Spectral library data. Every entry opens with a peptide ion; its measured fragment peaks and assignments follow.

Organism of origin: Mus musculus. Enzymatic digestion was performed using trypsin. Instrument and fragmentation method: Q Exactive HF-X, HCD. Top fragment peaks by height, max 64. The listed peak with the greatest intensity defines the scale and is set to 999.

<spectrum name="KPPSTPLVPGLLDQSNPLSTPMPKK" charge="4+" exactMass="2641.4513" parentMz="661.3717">
<peak_mz>183.149 185.092 185.165 187.144 197.165 199.181 201.124 211.144 215.139 226.155 242.186 268.165 300.155 304.673 353.257 372.262 381.253 383.192 485.282 493.280 496.280 499.790 511.290 547.336 586.332 593.334 594.688 600.354 721.425 722.438 788.439 794.053 796.926 813.364 820.494 825.410 869.958 870.461 911.990 927.005 998.573 1000.581 1029.547 1035.543 1037.538 1040.539 1093.619 1108.556 1109.561 1112.620 1166.603 1199.638 1200.663 1310.684 1327.712 1442.734 1451.733 1565.799</peak_mz>
<i>94 71 46 136 81 48 89 59 74 119 54 110 54 46 28 145 48 51 41 41 174 59 97 59 148 56 67 160 421 142 272 210 246 214 392 217 367 999 295 390 183 39 45 31 34 42 44 27 30 45 39 58 28 20 34 43 23 17</i>
<assignment>"" "" "" "" "" "" "" "" "" "b2" "" "int(PGL)" "" "b6^2" "" "y3" "int(PGLL)" "int(PPST)" "" "b5-18" "int(PSTPL)" "y9^2" "b5" "" "" "int(PPSTPL)" "" "y5" "b7" "" "y7" "" "" "" "b8" "" "" "" "y17^2" "" "y9" "" "" "" "" "" "" "" "" "y10" "" "y11" "" "y12-17" "y12" "y13" "" ""</assignment>
</spectrum>
Confidence: 0.99

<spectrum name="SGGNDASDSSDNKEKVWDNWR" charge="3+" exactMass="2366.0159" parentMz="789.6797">
<peak_mz>172.073 172.108 173.129 175.119 182.092 195.088 200.104 202.082 227.175 249.159 271.104 272.163 316.126 333.214 344.122 361.247 370.690 396.116 414.125 429.235 431.151 456.239 475.242 484.238 541.254 542.320 546.336 588.276 590.271 599.313 624.289 625.279 642.301 643.294 683.337 757.812 771.350 776.347 832.394 850.896 875.417 889.906 933.426 968.944 986.129 1003.503 1021.492 1026.458 1116.522 1117.010 1132.551 1140.553 1150.566 1198.614 1207.586 1247.583 1391.634</peak_mz>
<i>86 191 160 348 165 92 127 158 304 170 124 133 113 59 54 105 68 122 218 284 182 142 378 139 159 97 241 96 211 93 459 136 450 183 178 628 547 559 360 216 374 343 999 566 305 201 131 265 90 136 178 82 129 137 138 128 66</i>
<assignment>"int(GN)" "" "" "y1" "" "" "" "b3" "" "" "" "" "b4" "" "int(GGND)" "" "" "" "b5-17" "" "b5" "" "y3" "" "" "" "" "" "y4" "" "" "" "" "" "" "" "" "y5" "y13^2" "" "y6" "y14^2" "y15^2" "y16^2" "" "y7" "" "y17^2" "" "" "y8" "" "" "" "" "" ""</assignment>
</spectrum>
Confidence: 0.99